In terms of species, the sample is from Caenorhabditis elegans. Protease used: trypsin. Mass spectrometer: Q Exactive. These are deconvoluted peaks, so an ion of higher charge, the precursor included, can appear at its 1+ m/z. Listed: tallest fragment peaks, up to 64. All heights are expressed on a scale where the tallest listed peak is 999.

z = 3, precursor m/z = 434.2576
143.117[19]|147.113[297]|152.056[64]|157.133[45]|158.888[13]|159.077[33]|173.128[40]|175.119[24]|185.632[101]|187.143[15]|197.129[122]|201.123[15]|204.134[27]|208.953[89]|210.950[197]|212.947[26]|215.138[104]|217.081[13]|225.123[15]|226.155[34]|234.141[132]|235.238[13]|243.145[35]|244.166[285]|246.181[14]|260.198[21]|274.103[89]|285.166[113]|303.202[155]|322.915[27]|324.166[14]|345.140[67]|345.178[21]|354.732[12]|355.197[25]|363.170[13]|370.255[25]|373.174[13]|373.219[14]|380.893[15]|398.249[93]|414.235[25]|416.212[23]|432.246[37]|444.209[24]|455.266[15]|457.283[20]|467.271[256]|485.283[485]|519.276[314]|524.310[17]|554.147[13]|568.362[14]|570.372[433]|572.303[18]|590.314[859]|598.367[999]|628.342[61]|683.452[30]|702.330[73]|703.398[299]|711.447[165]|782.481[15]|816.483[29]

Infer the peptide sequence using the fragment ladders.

The 3+ precursor at m/z 434.2576 corresponds to a neutral mass of 1299.751 Da.

From a start of water plus a proton (19.018), the y ions read from the C-terminal end:
y1 147.113: +128.095 = K
y2 246.181: +99.068 = V
y3 303.202: +57.021 = G
y4 432.246: +129.044 = E
y5 519.276: +87.030 = S
y6 590.314: +71.038 = A
y7 703.398: +113.084 = L/I
y8 816.483: +113.085 = L/I
Step from the last y ion to MH+: 484.28 = a gap (residues unknown)

Stepping through the b ions from the N-terminus, beginning from a proton (1.007):
b2 285.166: +284.159 = a gap that may be Q + R (this step gives no order)
b3 398.249: +113.083 = L/I
b4 485.283: +87.034 = S
b5 598.367: +113.084 = L/I
b6 711.447: +113.080 = L/I
b7 782.481: +71.034 = A

Result: <gap 284.159>LSLLASEGVK, incomplete where a mass is shown. Any L could be I.

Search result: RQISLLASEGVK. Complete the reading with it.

Gap 284.159 -> RQ (284.160)
The peptide's calculated mass is 1299.751 Da.

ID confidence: confident
Labelled peaks: {"147.11": "y1", "159.08": "int AS", "173.13": "int IS-CO", "201.12": "int IS", "217.08": "int SE", "234.14": "b4-H2O(2+)", "243.15": "b4(2+)", "246.18": "y2", "274.10": "int SEG", "285.17": "b2", "303.20": "y3", "345.14": "int ASEG", "370.26": "a3", "373.17": "int SEGV", "398.25": "b3", "414.24": "y4-H2O", "432.25": "y4", "467.27": "b4-H2O", "485.28": "b4", "519.28": "y5", "570.37": "a5", "572.30": "y6-H2O", "590.31": "y6", "598.37": "b5", "683.45": "a6", "703.40": "y7", "711.45": "b6", "782.48": "b7", "816.48": "y8"}